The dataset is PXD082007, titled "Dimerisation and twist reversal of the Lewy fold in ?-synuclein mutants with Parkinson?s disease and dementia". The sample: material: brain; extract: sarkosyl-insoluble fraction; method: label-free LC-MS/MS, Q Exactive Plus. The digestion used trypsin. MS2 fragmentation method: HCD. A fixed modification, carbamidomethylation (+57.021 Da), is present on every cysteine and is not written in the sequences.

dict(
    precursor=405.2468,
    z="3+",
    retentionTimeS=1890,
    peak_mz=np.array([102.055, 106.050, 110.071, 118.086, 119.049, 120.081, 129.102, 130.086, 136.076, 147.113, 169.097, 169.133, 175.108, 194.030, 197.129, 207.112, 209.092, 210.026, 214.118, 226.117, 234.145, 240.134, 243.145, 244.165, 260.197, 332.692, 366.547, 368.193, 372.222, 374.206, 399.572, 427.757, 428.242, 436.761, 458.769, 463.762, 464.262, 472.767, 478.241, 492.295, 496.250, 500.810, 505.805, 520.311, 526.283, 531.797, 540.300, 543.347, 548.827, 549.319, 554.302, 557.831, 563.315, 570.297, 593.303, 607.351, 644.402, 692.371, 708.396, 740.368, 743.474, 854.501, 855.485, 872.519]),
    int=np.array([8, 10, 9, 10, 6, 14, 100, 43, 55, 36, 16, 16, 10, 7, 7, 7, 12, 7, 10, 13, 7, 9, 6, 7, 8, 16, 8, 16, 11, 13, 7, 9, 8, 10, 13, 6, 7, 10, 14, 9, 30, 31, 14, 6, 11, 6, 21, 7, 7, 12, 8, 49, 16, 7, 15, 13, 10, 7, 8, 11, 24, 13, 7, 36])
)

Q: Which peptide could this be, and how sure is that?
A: VNKEVERVLK
Confidence: 99%

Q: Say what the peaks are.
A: imm(E) (102.055) | y1-H2O (129.102) | y1-NH3 (130.086) | y1 (147.113) | b2 (214.118) | y2 (260.197) | y9^3 (372.222) | parent-NH3^3 (399.572) | y7-H2O^2 (427.757) | b7^2 (428.242) | y7^2 (436.761) | y8-NH3^2 (492.295) | y8^2 (500.810) | y9-H2O^2 (548.827) | y9-NH3^2 (549.319) | y9^2 (557.831) | y5 (644.402) | y6 (743.474) | y7-H2O (854.501) | y7 (872.519)